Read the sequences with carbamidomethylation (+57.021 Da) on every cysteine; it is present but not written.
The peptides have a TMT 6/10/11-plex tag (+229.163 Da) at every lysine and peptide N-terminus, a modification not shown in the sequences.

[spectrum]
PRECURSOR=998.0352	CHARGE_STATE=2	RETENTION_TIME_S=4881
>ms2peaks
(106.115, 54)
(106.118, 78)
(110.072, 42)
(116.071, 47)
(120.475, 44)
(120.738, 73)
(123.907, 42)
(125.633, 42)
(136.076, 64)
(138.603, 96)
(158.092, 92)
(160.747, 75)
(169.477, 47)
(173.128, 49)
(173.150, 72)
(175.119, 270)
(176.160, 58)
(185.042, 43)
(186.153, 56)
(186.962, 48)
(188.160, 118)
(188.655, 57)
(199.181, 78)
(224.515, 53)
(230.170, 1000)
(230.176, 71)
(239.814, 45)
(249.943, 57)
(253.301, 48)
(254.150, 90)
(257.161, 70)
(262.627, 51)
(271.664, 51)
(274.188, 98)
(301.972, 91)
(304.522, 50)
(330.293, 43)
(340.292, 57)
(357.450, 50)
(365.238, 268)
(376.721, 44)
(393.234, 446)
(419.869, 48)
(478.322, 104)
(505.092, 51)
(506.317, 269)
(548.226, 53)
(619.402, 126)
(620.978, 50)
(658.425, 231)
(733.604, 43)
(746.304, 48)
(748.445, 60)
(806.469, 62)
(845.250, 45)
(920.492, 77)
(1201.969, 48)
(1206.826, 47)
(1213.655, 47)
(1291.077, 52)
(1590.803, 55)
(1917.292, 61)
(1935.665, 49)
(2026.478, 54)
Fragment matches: y1+ (175.119); y2+ (274.188); y6+ (658.425); b1+ (393.234); b2+ (506.317); b3+ (619.402); b4+ (748.445); b6+ (920.492); y1-NH3+ (158.092); y2-NH3+ (257.161); a1+ (365.238); a2+ (478.322); Imm-Y (136.076); tag ion (230.170)
Top candidate: YLLEGDNSTDASLIVR - 99%
Modified residues: only the fixed ones
Molecular formula: C84[13C]4H144N21[15N]O30
Calculated mass: 1994.0523 Da
Protein match: Proteasome assembly chaperone 2 (Dmel\CG12321, Q9VEC2)
Residues: 191-206
Protein's organism: Drosophila melanogaster
Neutral mass: 1994.056 Da
Order taken from the database: G5-D6, N7-D10, A11-I14

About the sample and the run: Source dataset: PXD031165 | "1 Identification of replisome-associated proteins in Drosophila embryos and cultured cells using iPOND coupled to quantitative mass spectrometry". The sample analysed here came from Drosophila melanogaster. Enzymatic digestion was performed using trypsin. For these spectra the fragmentation method was HCD.